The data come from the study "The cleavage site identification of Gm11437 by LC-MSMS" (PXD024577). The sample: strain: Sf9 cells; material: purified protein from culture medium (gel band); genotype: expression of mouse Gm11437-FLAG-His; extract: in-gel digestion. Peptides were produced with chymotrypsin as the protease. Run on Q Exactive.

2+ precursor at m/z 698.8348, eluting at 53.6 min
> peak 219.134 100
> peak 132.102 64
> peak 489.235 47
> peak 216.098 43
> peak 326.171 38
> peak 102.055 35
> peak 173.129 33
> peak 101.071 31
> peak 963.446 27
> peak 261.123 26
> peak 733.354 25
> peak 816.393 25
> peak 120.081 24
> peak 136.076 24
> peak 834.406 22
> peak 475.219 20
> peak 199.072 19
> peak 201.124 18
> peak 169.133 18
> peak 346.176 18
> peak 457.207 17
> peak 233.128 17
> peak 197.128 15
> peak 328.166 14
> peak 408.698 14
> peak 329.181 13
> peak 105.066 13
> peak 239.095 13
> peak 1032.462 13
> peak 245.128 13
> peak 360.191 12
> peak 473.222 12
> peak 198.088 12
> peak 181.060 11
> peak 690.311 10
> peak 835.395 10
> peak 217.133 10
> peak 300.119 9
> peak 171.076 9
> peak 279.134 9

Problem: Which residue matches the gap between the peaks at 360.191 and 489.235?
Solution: With a residue mass of 129.043, glutamate (E) matches the gap of 129.044.

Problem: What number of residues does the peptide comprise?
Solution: 12 residues in total.

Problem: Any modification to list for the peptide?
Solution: None to report.

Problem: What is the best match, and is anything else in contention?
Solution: YPVEPFTESQSL - confident, 99%

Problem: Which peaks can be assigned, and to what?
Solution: 132.10 (y1), 219.13 (y2), 261.12 (b2), 360.19 (b3), 489.24 (b4), 733.35 (b6), 834.41 (b7), 963.45 (b8), 201.12 (y2-H2O), 329.18 (y3-H2O), 816.39 (b7-H2O), 1032.46 (b9-H2O), 233.13 (a2), 169.13 (PV-CO internal), 197.13 (PV internal), 198.09 (SQ-H2O internal), 216.10 (SQ internal), 217.13 (PF-CO internal), 245.13 (PF internal), 326.17 (PVE internal), 328.17 (PFT-H2O internal), 346.18 (PFT internal), 475.22 (EPFT internal), 690.31 (PFTESQ internal), 101.07 (imm(Q)), 102.06 (imm(E)), 120.08 (imm(F)), 136.08 (imm(Y))